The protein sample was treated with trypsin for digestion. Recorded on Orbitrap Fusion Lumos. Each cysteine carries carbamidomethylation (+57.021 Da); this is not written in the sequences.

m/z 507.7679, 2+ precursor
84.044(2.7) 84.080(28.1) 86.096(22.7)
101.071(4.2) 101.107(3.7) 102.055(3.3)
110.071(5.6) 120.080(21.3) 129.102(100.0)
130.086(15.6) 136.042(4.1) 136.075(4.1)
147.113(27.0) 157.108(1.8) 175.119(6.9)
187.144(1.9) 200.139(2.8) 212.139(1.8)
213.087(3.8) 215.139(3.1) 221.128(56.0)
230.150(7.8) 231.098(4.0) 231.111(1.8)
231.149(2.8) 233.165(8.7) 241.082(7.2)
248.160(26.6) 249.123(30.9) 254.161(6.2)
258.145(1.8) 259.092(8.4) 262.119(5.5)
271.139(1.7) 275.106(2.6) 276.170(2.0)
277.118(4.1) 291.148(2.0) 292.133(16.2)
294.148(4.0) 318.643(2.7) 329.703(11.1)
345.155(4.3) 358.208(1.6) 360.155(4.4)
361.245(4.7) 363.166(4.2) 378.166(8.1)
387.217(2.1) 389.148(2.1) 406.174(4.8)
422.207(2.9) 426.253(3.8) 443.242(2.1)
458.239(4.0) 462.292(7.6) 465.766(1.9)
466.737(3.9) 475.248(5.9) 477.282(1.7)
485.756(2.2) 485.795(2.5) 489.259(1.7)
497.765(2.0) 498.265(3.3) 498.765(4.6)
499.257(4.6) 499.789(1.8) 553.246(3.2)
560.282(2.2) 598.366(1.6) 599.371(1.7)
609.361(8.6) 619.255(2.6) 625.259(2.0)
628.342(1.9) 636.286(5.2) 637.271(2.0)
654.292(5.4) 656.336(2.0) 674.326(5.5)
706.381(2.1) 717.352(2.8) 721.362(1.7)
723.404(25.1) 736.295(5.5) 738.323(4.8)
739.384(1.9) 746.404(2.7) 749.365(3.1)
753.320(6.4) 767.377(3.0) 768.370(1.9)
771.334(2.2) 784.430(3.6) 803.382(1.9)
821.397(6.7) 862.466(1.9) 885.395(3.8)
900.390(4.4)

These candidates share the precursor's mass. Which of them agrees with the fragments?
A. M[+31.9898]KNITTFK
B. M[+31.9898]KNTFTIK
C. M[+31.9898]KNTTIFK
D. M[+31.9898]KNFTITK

Answer: D
Ion types: b and y; matched: 7 for A, 9 for B, 7 for C and 12 for D.

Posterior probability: 90%
What each peak is:
129.102,y1-H2O+
84.080,K-NH3 immonium
147.113,y1+
248.160,y2+
723.404,y6+
86.096,L/I immonium
120.080,F immonium
292.133,b2+
130.086,y1-NH3+
609.361,y5+
230.150,y2-H2O+
462.292,y4+
654.292,b5+
636.286,b5-H2O+
406.174,b3+
361.245,y3+
498.765,precursor-H2O++
499.257,precursor-NH3++
345.155,int(NFT-H2O)
363.166,int(NFT)
136.042,a1+
426.253,y7++
101.107,K immonium
553.246,b4+
749.365,b6-H2O+
767.377,b6+
318.643,b5-H2O++
275.106,b2-NH3+
706.381,y6-NH3+
389.148,b3-NH3+
637.271,b5-NH3+
739.384,a6+